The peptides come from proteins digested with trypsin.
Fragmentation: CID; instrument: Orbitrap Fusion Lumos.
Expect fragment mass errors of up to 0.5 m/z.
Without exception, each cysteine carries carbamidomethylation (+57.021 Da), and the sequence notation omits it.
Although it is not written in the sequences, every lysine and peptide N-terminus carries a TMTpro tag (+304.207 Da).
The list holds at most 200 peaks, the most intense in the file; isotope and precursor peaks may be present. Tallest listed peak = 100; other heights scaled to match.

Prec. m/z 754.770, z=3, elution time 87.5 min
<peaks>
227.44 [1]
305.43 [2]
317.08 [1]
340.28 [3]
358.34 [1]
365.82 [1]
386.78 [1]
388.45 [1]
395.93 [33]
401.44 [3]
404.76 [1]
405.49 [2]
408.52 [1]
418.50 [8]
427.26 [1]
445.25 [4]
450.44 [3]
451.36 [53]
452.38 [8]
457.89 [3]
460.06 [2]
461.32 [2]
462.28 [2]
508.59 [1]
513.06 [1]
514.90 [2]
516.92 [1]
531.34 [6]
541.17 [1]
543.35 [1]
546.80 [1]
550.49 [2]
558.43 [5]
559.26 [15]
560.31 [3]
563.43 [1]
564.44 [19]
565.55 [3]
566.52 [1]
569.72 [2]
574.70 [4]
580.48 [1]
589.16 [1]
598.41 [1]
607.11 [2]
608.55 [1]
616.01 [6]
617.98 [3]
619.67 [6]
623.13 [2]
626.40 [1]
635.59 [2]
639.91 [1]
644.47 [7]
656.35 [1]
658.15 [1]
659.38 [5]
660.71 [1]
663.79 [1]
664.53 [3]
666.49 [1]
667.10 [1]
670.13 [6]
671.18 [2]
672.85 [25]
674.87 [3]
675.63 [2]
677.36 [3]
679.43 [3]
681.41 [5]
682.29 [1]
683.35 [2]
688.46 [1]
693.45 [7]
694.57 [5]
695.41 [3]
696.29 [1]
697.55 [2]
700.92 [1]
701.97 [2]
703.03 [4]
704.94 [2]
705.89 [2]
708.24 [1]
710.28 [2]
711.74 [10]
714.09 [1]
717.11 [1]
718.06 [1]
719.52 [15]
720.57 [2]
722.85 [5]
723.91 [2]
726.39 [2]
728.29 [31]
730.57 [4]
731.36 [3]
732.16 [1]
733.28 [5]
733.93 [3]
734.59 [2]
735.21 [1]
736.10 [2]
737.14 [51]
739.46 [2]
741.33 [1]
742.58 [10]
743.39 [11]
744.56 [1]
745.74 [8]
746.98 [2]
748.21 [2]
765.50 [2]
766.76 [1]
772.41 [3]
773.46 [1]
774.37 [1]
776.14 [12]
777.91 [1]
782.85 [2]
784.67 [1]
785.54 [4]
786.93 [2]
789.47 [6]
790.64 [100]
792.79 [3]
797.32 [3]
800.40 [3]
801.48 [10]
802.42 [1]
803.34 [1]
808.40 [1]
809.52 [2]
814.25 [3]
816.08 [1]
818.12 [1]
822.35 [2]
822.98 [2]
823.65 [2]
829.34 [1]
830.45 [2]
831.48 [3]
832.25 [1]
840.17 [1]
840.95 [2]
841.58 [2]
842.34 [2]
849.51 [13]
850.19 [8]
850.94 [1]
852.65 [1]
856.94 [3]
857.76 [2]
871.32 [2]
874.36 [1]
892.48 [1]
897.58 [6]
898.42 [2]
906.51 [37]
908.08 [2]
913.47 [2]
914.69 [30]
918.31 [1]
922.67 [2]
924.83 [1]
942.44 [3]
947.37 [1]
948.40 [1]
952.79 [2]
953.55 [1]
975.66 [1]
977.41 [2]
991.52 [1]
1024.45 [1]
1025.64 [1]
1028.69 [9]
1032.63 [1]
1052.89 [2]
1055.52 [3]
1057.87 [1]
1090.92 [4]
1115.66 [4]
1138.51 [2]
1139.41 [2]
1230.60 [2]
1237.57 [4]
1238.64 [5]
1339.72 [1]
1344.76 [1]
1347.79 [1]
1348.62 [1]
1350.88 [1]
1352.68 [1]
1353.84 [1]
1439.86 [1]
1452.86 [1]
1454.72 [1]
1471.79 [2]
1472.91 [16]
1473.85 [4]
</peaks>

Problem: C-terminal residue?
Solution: Lysine, symbol K.

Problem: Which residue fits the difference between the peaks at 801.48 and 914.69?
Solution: The residue mass of leucine or isoleucine (L/I) is 113.08, which matches the gap of 113.21.

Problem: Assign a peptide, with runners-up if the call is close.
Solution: IIQAAINSDGGQPEIK
Confidence: firm, 99%
Alternatives: none

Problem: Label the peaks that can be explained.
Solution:
451.36,y1
564.44,y2
693.45,y3
790.64,y4
395.93,y4++
617.98,y9++
674.87,y10++
531.34,b2
730.57,b4
801.48,b5
914.69,b6
1028.69,b7
1115.66,b8
558.43,b8++
616.01,b9++
644.47,b10++
672.85,b11++
1472.91,b12
737.14,b12++
785.54,b13++
850.19,b14++
906.51,b15++
728.29,b12-H2O++
452.38,y1 M+1
565.55,y2 M+1
802.42,b5 M+1
1473.85,b12 M+1

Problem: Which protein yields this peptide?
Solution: Histone-lysine N-methyltransferase 2A (KMT2A, Q03164), residues 1733 to 1748.